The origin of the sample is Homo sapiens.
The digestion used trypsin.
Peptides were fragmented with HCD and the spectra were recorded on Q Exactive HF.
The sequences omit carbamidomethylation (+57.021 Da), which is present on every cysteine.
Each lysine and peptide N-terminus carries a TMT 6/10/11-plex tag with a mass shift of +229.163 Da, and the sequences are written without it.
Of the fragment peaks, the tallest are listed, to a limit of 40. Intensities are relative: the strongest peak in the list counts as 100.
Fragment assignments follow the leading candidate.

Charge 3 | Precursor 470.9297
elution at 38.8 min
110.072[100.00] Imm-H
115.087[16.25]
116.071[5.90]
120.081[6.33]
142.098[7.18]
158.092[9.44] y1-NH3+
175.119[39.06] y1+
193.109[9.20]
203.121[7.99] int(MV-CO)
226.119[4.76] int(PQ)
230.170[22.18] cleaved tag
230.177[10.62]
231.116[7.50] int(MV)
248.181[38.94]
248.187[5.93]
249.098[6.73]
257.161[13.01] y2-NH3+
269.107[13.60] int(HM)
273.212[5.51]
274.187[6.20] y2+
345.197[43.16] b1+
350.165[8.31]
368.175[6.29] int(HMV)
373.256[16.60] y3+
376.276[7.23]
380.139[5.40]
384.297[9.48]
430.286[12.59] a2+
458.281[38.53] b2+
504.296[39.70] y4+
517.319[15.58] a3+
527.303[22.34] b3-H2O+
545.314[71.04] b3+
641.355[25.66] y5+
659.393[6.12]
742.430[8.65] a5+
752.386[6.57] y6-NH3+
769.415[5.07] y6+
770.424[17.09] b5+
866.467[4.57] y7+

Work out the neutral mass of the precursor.
1409.767 Da; that is (m/z − 1.00728) times 3.

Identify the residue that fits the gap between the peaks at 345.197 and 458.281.
Spacing 113.084 -> leucine or isoleucine (L/I), residue mass 113.084.

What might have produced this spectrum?
1. DLSPQHMVVR | high, 99%

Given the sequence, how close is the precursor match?
The theoretical value, m/z 470.9290, yields a relative error of +1.5 ppm.

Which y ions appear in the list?
y1, y2, y3, y4, y5, y6 and y7.

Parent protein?
Histidine--tRNA ligase, mitochondrial (HARS2, P49590), residues 65 to 74.

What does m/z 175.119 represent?
Ion: y1+. m/z: 175.119. Corresponds to the last residue (R), charge 1+.